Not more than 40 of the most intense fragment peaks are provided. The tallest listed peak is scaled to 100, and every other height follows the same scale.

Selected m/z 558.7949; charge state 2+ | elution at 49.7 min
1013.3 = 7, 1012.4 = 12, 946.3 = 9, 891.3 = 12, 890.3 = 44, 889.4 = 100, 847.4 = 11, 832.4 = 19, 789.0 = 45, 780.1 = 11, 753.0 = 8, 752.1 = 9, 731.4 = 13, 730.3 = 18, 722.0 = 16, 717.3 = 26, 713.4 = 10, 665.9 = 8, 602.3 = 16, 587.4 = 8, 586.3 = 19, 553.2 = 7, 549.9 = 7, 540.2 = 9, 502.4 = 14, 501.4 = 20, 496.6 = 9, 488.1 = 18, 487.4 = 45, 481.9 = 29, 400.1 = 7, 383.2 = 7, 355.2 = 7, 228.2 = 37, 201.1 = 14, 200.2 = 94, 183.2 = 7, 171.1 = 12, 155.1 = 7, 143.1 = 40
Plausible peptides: {"NLGDMVAQLR": "almost certain, 99%"}
Mods: none
Molecular formula: C46H81N15O15S
Monoisotopic mass: 1115.5757 Da
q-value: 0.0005
Neutral mass: 1115.575 Da
Residues the ladder does not order: N1-L2, A7-R10
Peak assignments: 889.4 y8, 200.2 a2, 487.4 y4, 890.3 y8 isotope, 228.2 b2, 717.3 y6, 586.3 y5, 832.4 y7, 602.3 a6, 587.4 y5 isotope, 549.9 prec-H2O^2, 400.1 b4, 383.2 b4-NH3

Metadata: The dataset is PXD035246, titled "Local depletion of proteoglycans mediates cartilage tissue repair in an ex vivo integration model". In terms of species, the sample is from Sus scrofa domesticus. Experimental condition: material: articular cartilage explant; medium: SILAC DMEM with 10% dialyzed FBS, heavy arginine and lysine. The sample was digested using trypsin. Spectra were recorded on Orbitrap Fusion Lumos using HCD fragmentation. The fragment scans are low resolution (about ±0.5 m/z).